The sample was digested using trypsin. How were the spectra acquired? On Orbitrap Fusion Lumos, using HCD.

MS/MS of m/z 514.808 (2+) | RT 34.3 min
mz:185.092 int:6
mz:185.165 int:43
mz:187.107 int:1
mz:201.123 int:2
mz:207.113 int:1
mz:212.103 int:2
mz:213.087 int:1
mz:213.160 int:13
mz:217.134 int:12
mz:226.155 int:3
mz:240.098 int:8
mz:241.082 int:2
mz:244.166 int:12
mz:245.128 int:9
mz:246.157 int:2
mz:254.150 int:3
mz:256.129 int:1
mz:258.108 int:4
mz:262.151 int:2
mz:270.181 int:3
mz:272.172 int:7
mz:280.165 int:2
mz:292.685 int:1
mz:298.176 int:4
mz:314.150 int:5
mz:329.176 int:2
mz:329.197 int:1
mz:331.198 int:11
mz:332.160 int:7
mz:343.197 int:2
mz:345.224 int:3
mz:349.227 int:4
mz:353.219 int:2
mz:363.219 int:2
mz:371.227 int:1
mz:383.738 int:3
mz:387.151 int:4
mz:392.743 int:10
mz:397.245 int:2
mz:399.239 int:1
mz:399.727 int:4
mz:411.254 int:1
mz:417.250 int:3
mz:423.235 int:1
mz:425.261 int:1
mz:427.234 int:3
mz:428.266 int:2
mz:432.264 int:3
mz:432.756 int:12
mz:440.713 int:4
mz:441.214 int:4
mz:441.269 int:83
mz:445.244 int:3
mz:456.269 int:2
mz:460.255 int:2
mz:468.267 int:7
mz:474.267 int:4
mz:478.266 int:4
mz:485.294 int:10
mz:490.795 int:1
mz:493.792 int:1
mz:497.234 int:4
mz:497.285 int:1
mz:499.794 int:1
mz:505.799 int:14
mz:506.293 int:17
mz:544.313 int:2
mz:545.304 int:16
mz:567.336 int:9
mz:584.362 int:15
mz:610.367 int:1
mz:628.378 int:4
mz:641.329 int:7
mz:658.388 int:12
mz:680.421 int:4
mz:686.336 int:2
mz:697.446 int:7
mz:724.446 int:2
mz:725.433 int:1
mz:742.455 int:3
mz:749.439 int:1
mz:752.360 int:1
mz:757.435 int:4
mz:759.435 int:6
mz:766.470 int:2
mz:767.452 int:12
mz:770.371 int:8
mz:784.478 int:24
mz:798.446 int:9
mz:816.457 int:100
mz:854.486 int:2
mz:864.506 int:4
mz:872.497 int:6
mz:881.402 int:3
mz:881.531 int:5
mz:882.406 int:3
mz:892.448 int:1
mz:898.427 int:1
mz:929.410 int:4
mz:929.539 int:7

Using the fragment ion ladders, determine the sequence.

With a charge of 2+, the precursor at m/z 514.808 amounts to 1027.601 Da as a neutral molecule.

Take water plus a proton (19.018) as the start and read the y series from the C-terminus:
y2 246.157: +227.139 = possibly A + R, or L/I + N, or Q + V
y3 345.224: +99.067 = V
y4 474.267: +129.043 = E
y5 545.304: +71.037 = A
y6 658.388: +113.084 = L/I
y7 759.435: +101.047 = T
y8 816.457: +57.022 = G
y9 929.539: +113.082 = L/I
Difference between MH+ and the last y ion: 99.07 = V

The b series goes from the N-terminus, and its starting value is a proton (1.007):
b2 213.160: +212.153 = possibly L/I + V
b3 270.181: +57.021 = G
b4 371.227: +101.046 = T

That gives VLGTLAEV{227.139}; these steps do not settle the rest. Read L as L or I.

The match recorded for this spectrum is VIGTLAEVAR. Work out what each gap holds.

Gap 227.139 -> AR (227.138)
Whole peptide: calculated 1027.603 Da, measured 1027.601.

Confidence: very strong
Marked peaks: a2 = 185.165 | b2 = 213.160 | y2 = 246.157 | b3 = 270.181 | internal-GTLA = 343.197 | y3 = 345.224 | b4-H2O = 353.219 | b4 = 371.227 | y8-H2O++ = 399.727 | y9-H2O++ = 456.269 | y4 = 474.267 | precursor-H2O++ = 505.799 | precursor-NH3++ = 506.293 | y5 = 545.304 | y6 = 658.388 | y7 = 759.435 | y8-H2O = 798.446 | y8 = 816.457 | y9 = 929.539